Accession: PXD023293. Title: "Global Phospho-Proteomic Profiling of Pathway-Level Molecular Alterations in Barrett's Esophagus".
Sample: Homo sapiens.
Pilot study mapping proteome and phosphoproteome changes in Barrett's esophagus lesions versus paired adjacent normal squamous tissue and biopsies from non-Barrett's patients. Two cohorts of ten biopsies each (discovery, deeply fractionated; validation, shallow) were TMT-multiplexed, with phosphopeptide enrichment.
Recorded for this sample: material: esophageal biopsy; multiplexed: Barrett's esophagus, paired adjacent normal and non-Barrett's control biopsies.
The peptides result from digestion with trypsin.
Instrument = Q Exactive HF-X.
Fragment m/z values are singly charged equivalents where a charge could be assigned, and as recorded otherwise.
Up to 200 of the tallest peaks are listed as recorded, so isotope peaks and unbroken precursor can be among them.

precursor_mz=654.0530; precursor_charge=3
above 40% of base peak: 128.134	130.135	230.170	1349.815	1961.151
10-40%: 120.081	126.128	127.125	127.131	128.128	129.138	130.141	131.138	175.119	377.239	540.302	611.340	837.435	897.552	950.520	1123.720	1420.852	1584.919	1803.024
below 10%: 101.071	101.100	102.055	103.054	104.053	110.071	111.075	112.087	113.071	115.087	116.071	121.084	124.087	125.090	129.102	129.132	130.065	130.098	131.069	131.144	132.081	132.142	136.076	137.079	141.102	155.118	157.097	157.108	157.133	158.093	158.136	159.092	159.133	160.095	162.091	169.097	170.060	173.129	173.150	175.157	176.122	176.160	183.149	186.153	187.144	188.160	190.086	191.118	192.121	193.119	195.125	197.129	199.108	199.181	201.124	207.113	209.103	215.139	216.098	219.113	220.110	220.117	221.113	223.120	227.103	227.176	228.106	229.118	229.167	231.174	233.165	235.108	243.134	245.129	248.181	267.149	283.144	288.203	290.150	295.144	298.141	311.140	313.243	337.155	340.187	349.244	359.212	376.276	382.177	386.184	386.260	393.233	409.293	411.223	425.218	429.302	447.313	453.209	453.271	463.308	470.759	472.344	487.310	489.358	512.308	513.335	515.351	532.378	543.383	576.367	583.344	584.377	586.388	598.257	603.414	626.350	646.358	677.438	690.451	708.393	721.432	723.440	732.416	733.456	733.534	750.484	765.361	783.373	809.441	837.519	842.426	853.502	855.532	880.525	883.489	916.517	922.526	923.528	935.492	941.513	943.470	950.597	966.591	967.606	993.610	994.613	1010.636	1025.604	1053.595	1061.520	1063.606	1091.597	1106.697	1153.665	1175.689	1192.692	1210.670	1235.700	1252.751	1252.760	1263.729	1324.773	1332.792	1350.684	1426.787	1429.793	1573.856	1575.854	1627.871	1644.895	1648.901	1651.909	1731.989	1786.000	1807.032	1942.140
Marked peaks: 175.119 y1; 532.378 y2; 603.414 y3; 750.484 y4; 897.552 y5; 1010.636 y6; 1123.720 y7; 1252.760 y8; 1349.815 y9; 1420.852 y10; 377.239 b1; 540.302 b2; 611.340 b3; 708.393 b4; 837.435 b5; 950.520 b6; 1063.606 b7; 1210.670 b8; 157.108 y1-H2O; 158.093 y1-NH3; 515.351 y2-NH3; 586.388 y3-NH3; 733.456 y4-NH3; 880.525 y5-NH3; 993.610 y6-NH3; 1106.697 y7-NH3; 1332.792 y9-NH3; 349.244 a1; 512.308 a2; 583.344 a3; 809.441 a5; 922.526 a6; 141.102 internal-AP-CO; 169.097 internal-AP; 191.118 internal-FA-CO; 199.108 internal-PE-CO; 199.181 internal-LL-CO; 207.113 internal-YA-CO; 215.139 internal-EL-CO; 219.113 internal-FA; 227.103 internal-PE; 227.176 internal-LL; 235.108 internal-YA; 243.134 internal-EL; 267.149 internal-FF-CO; 295.144 internal-FF; 298.141 internal-APE; 340.187 internal-PEL; 411.223 internal-APEL; 429.302 internal-AK[+229.1629]; 453.271 internal-PELL; 576.367 internal-FAK[+229.1629]; 723.440 internal-FFAK[+229.1629]; 102.055 imm E; 112.087 imm R-NH3; 120.081 imm F; 136.076 imm Y; 230.170 intact tag; 126.128 reporter; 127.125 reporter; 127.131 reporter; 128.128 reporter; 128.134 reporter; 129.132 reporter; 129.138 reporter; 130.135 reporter; 130.141 reporter; 131.138 reporter; 131.144 reporter; 121.084 imm F isotope; 132.142 reporter isotope; 137.079 imm Y isotope; 176.122 y1 isotope; 192.121 internal-FA-CO isotope; 220.117 internal-FA isotope; 228.106 internal-PE isotope; 231.174 intact tag isotope; 923.528 a6 isotope
Suggested sequence: [+229.1629]-FYAPELLFFAK[+229.1629]R [99%]
Calculated mass: 1959.1388 Da
Precursor error: -0.8 ppm
Explained intensity: 67%
Protein match: Albumin (ALB, P02768)
Position in protein: 173-184
Observed mass: 1959.137 Da
Order taken from the database: none